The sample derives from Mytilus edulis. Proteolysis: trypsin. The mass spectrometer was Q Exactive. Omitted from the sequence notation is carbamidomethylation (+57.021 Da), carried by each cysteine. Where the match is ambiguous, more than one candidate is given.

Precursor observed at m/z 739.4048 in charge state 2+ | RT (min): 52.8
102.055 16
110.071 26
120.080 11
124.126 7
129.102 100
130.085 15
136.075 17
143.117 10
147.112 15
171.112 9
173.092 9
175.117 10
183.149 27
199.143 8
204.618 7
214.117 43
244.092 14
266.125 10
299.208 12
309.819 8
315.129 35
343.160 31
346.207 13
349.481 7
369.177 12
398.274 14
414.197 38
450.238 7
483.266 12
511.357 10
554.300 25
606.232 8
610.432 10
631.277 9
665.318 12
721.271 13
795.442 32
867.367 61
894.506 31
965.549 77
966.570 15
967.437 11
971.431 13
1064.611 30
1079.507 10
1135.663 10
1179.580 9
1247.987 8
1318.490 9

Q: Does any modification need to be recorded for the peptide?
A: The answer is no.

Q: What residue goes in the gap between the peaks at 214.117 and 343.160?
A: The gap is 129.043, which matches glutamate (E), residue mass 129.043.

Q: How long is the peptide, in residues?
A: Its length is 14 residues.

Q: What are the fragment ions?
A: 129.102 is y1-H2O+ | 965.549 is y9+ | 214.117 is b2+ | 414.197 is b4+ | 315.129 is int. NEA | 795.442 is y7+ | 894.506 is y8+ | 343.160 is b3+ | 1064.611 is y10+ | 110.071 is H immonium | 554.300 is y5+ | 102.055 is E immonium | 147.112 is y1+ | 130.085 is y1-NH3+ | 244.092 is int. NE | 346.207 is y3+ | 483.266 is y4+ | 1135.663 is y11+ | 266.125 is int. HQ | 143.117 is int. AV-CO | 171.112 is int. AV

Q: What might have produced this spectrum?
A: VNEAVAVLQAHQAK
Confidence in the match: 0.90
Alternatives: n/a

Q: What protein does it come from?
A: PABPC (MEDL_46743, A0A8S3TQS4), residues 1283 to 1296 (not unique: other genes encoding it, 2).

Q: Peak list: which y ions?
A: y1, y3, y4, y5, y7, y8, y9, y10 and y11.

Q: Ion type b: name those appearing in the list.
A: b2, b3 and b4.